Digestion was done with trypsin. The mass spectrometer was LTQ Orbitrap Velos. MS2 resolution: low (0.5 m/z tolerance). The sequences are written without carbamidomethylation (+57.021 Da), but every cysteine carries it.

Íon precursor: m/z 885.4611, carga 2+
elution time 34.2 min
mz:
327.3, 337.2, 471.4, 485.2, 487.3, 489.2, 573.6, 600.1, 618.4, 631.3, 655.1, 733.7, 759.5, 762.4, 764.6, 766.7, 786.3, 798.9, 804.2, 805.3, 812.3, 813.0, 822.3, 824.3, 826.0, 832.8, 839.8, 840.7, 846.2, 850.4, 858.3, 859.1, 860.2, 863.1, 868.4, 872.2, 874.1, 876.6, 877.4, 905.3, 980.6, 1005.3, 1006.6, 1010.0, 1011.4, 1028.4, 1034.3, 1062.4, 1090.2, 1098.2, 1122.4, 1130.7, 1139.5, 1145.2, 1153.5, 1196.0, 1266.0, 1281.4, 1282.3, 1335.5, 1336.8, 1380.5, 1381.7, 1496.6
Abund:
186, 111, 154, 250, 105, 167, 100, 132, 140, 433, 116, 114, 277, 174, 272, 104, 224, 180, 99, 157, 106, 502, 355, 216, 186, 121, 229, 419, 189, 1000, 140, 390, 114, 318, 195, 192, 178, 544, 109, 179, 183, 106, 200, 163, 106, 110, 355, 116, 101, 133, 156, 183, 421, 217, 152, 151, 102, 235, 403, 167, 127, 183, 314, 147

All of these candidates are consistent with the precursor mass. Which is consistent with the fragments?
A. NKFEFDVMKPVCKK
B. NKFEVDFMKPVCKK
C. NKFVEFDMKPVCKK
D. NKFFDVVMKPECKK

Option C.

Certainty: 99%
Assignments:
ion	m/z
b4+	489.2
b5-H2O+	600.1
b5+	618.4
y5+	631.3
y6+	759.5
y12++	764.6
precursor-H2O++	876.6
y8+	1005.3
b8+	1011.4
b9-NH3+	1122.4
b9+	1139.5
y10+	1281.4
b11+	1335.5
y11+	1380.5